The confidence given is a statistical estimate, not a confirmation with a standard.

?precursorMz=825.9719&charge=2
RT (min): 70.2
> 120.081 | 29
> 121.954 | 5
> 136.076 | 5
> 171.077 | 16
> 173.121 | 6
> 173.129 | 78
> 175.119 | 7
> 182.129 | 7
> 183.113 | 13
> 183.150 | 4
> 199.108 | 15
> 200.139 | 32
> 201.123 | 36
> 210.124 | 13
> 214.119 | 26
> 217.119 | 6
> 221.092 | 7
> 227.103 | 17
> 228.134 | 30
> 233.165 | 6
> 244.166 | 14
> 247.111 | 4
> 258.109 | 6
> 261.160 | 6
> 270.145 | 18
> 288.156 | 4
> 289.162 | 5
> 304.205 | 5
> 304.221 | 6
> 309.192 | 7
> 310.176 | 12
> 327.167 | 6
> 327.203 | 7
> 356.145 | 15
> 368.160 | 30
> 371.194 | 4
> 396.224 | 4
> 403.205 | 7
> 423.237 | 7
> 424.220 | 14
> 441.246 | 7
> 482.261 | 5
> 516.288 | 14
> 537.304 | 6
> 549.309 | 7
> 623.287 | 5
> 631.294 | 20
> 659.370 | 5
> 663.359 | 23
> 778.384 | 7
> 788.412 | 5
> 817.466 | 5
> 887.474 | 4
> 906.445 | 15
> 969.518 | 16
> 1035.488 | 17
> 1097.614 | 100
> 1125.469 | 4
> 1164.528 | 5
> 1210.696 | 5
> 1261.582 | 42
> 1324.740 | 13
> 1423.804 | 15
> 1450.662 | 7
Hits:
1) QVVNLPIVERPVC(cam)K [75%]
2) QVVNLPLVERPVC(cam)K [25%]
Fragment matches (top candidate):
ion	m/z
y5	659.370
y6	788.412
y7	887.474
y9	1097.614
y9 2+	549.309
y10	1210.696
y11	1324.740
y12	1423.804
b2	228.134
b3	327.203
b4	441.246
b2-H2O	210.124
b3-H2O	309.192
b3-NH3	310.176
b4-H2O	423.237
b4-NH3	424.220
b5-NH3	537.304
a2	200.139
p-NH3 2+	817.466

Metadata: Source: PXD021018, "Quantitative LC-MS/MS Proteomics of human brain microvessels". The origin of the sample is Homo sapiens. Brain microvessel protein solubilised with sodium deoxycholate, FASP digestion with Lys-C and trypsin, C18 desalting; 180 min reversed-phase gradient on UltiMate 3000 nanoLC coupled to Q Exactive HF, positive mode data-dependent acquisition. Recorded for this sample: material: brain microvessels; extract: tryptic peptides (FASP). Enzyme used for proteolysis: trypsin. Mass spectrometer: Q Exactive HF. Fragmentation method: HCD.